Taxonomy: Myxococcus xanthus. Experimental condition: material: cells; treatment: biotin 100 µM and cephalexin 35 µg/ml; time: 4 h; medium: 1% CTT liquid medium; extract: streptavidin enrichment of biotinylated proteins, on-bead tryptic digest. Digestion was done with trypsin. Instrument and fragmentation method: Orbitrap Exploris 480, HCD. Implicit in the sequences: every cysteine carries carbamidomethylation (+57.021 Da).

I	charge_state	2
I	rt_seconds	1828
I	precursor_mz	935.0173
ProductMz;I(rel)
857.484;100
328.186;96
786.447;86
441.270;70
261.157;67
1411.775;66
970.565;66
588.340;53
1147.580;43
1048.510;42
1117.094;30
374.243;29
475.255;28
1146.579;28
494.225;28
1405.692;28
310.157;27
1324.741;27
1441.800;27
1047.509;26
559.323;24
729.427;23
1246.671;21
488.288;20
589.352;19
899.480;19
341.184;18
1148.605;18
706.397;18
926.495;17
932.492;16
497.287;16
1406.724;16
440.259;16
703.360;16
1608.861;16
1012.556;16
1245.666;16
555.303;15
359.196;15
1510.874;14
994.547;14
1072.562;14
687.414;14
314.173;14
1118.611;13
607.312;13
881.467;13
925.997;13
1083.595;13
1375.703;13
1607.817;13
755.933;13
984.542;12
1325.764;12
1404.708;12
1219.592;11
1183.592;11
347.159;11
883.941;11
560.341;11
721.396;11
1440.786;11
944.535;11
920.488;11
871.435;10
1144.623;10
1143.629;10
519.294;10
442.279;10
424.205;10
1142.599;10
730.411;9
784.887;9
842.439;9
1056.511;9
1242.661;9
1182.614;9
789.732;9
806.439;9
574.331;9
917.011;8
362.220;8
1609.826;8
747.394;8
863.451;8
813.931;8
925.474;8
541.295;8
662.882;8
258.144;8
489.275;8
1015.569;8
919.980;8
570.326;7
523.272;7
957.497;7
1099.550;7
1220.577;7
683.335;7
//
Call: VASTVSK(bio)IAGGIANIGGK (90%)
Formula: C81H141N23O25S
Cleavages seen: 12 of 17
Order not shown by the fragments: V1-S3, G11-I12, G16-K18
Ion assignments: b3 258.14, y3 261.16, b4-H2O 341.18, b4 359.20, y4 374.24, y5 488.29, y6 559.32, y12^2+ 662.88, y13^2+ 706.40, y8 729.43, y14^2+ 755.93, y9 786.45, y15^2+ 806.44, y10 857.48, b7-H2O 881.47, b7 899.48, precursor-H2O^2+ 926.00, precursor-NH3^2+ 926.50, y11 970.57, b8-H2O 994.55, b8 1012.56, b9 1083.60, y12 1324.74, y13 1411.78, b15 1608.86